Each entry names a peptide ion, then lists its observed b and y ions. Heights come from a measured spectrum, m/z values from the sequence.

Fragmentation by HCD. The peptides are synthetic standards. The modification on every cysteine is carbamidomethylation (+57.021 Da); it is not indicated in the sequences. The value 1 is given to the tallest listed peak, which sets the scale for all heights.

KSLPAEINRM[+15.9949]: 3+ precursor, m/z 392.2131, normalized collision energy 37
166.053 (int. 0.249) "y1"; 216.134 (int. 0.051) "b2"; 322.154 (int. 0.124) "y2"
329.218 (int. 1.000) "b3"; 426.271 (int. 0.219) "b4"; 436.197 (int. 0.978) "y3"
497.308 (int. 0.259) "b5"; 549.281 (int. 0.454) "y4"; 626.351 (int. 0.159) "b6"
678.324 (int. 0.091) "y5"

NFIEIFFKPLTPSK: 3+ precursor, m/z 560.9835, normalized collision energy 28
147.113 (int. 0.081) "y1"; 262.119 (int. 0.269) "b2"; 321.695 (int. 0.073) "y6^2"
331.198 (int. 0.186) "y3"; 375.203 (int. 0.117) "b3"; 532.811 (int. 0.231) "y9^2"
589.353 (int. 0.320) "y10^2"; 642.382 (int. 0.283) "y6"; 653.874 (int. 0.693) "y11^2"
710.416 (int. 1.000) "y12^2"; 783.950 (int. 0.110) "y13^2"; 1064.614 (int. 0.078) "y9"

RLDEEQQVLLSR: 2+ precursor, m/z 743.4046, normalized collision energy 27
175.119 (int. 0.366) "y1"; 262.151 (int. 0.096) "y2"; 270.192 (int. 0.096) "b2"
375.235 (int. 0.086) "y3"; 385.219 (int. 1.000) "b3"; 450.215 (int. 0.085) "b7^2"
488.319 (int. 0.073) "y4"; 499.749 (int. 0.203) "b8^2"; 514.262 (int. 0.250) "b4"
556.291 (int. 0.114) "b9^2"; 643.305 (int. 0.257) "b5"; 771.363 (int. 0.080) "b6"
843.505 (int. 0.274) "y7"; 899.422 (int. 0.119) "b7"; 972.547 (int. 0.257) "y8"
998.490 (int. 0.251) "b8"; 1101.590 (int. 0.797) "y9"; 1111.574 (int. 0.251) "b9"
1311.690 (int. 0.228) "b11"; 1329.701 (int. 0.226) "y11"

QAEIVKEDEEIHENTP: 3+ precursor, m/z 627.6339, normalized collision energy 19
116.071 (int. 1.000) "y1"; 200.103 (int. 0.079) "b2"; 217.118 (int. 0.111) "y2"
329.146 (int. 0.037) "b3"; 442.230 (int. 0.037) "b4"; 597.263 (int. 0.036) "y5"
710.347 (int. 0.026) "y6"; 711.349 (int. 0.052) "b12^2"; 720.336 (int. 0.056) "y12^2"
775.870 (int. 0.029) "b13^2"; 776.878 (int. 0.149) "y13^2"; 832.892 (int. 0.142) "b14^2"
839.389 (int. 0.067) "y7"; 841.399 (int. 0.243) "y14^2"; 876.918 (int. 0.060) "y15^2"
883.416 (int. 0.778) "b15^2"

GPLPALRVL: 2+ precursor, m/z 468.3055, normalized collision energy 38
132.102 (int. 0.011) "y1"; 155.081 (int. 0.681) "b2"; 231.170 (int. 0.009) "y2"
268.166 (int. 0.031) "b3"; 334.726 (int. 0.100) "y6^2"; 387.271 (int. 0.034) "y3"
436.255 (int. 0.001) "b5"; 500.355 (int. 0.107) "y4"; 571.393 (int. 0.234) "y5"
668.445 (int. 1.000) "y6"; 705.441 (int. 0.003) "b7"; 781.529 (int. 0.092) "y7"
804.509 (int. 0.004) "b8"

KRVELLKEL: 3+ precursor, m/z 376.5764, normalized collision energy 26
132.102 (int. 1.000) "y1"; 251.665 (int. 0.045) "y4^2"; 257.161 (int. 0.058) "b4^2"
261.145 (int. 0.093) "y2"; 285.203 (int. 0.042) "b2"; 308.207 (int. 0.048) "y5^2"
313.703 (int. 0.081) "b5^2"; 370.245 (int. 0.101) "b6^2"; 389.239 (int. 0.458) "y3"
434.292 (int. 0.222) "b7^2"; 498.814 (int. 0.416) "b8^2"; 500.314 (int. 0.315) "y8^2"
502.324 (int. 0.558) "y4"; 513.314 (int. 0.113) "b4"; 615.408 (int. 0.183) "y5"
626.398 (int. 0.189) "b5"; 739.482 (int. 0.608) "b6"; 744.450 (int. 0.040) "y6"